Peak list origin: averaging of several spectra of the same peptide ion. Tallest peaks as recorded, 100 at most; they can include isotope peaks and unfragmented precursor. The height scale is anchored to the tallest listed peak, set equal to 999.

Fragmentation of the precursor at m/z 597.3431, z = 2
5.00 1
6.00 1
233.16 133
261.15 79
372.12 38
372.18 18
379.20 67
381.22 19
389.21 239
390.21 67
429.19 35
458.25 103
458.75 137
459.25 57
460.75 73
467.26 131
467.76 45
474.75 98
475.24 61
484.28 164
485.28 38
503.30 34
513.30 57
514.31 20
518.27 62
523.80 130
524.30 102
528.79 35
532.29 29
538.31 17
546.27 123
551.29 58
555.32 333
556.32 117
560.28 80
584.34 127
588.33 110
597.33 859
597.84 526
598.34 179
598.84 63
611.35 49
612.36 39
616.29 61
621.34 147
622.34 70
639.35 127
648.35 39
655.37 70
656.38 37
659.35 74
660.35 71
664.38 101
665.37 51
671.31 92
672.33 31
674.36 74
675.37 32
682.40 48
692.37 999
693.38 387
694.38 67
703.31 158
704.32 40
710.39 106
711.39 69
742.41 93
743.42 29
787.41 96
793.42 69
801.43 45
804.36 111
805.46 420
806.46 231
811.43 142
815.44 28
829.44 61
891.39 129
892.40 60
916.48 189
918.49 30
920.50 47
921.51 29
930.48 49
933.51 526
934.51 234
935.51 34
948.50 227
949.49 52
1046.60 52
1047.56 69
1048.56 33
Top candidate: FIQLHATHVK
Est. probability: 0.99
Alternative assignments: n/a
Chemical formula: C56H88N16O13; Monoisotopic mass: 1192.6717 Da; Explained intensity: 79%; Bond coverage: 9 of 9
Fragment matches: 692.37 [y6], 597.33 [precursor(2+)], 597.84 [precursor(2+) 13C], 933.51 [y8], 805.46 [y7], 693.38 [y6 13C], 555.32 [y5], 389.21 [b3], 934.51 [y8 13C], 806.46 [y7 13C], 948.50 [b8], 916.48 [y8-NH3], 598.34 [precursor(2+) 13C2], 484.28 [y4], 621.34 [b5-H2O], 811.43 [b7], 458.75 [y8-NH3(2+)], 233.16 [a2], 467.26 [y8(2+)], 523.80 [y9(2+)], 639.35 [b5], 556.32 [y5 13C], 588.33 [precursor-H2O(2+)], 710.39 [b6], 458.25 [y8-H2O(2+)], 524.30 [y9(2+) 13C], 474.75 [b8(2+)], 261.15 [b2], 674.36 [y6-H2O], 622.34 [b5-H2O 13C], 793.42 [b7-H2O], 1047.56 [b9], 711.39 [b6 13C], 379.20 [internal-QLH], 694.38 [y6 13C2], 390.21 [b3 13C], 598.84 [precursor(2+) 13C3], 475.24 [b8(2+) 13C], 459.25 [y8-NH3(2+) 13C], 1046.60 [y9], 949.49 [b8 13C], 930.48 [b8-H2O], 611.35 [a5], 682.40 [a6], 920.50 [a8], 467.76 [y8(2+) 13C], 612.36 [a5 13C], 485.28 [y4 13C], 935.51 [y8 13C2], 1048.56 [b9 13C], 675.37 [y6-H2O 13C], 921.51 [a8 13C], 372.18 [b3-NH3]

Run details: In terms of species, the sample is from Zea mays. Precursors were fragmented using CID.